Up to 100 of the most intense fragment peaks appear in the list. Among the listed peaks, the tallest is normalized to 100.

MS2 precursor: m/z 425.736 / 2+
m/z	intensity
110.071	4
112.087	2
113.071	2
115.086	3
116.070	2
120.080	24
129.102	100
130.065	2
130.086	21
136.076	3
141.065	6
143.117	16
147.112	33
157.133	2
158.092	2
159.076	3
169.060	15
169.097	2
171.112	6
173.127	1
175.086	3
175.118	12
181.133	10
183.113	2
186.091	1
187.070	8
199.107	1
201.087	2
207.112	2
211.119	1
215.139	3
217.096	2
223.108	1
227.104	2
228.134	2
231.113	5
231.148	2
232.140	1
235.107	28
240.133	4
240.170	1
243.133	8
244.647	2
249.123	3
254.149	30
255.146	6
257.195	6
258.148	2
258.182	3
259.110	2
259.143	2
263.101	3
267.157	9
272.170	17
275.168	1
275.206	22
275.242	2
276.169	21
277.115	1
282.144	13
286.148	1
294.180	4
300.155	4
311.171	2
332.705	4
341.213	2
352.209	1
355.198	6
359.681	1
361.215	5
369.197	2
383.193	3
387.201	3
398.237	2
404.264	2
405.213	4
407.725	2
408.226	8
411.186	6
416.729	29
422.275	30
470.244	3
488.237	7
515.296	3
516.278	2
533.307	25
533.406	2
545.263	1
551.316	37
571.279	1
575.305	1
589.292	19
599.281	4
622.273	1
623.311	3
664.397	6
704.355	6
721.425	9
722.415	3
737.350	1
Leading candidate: EGIEFKK
Conf.: 99%
PTMs: none
Molecular formula: C39H63N9O12
Calculated monoisotopic mass: 849.4596 Da
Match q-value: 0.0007
Order not shown by the fragments: none
Matched peaks:
- immonium F, 120.080
- y1-H2O+, 129.102
- y1-NH3+, 130.086
- GI-CO internal, 143.117
- y1+, 147.112
- a2+, 159.076
- b2-H2O+, 169.060
- GI internal, 171.112
- b2+, 187.070
- IE-CO internal, 215.139
- IE internal, 243.133
- EF-CO internal, 249.123
- y2-H2O+, 257.195
- y2-NH3+, 258.182
- y4-H2O++, 267.157
- y2+, 275.206
- FK internal, 276.169
- EF internal, 277.115
- b3-H2O+, 282.144
- b3+, 300.155
- y5++, 332.705
- y6-H2O++, 352.209
- y6++, 361.215
- EFK-H2O internal, 387.201
- y3-H2O+, 404.264
- EFK internal, 405.213
- b4-H2O+, 411.186
- parent-H2O++, 416.729
- y3+, 422.275
- y4-H2O+, 533.307
- y4+, 551.316
- y5+, 664.397
- b6+, 704.355
- y6+, 721.425

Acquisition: Protease for the digest: trypsin. Setup: Orbitrap Exploris 480, HCD.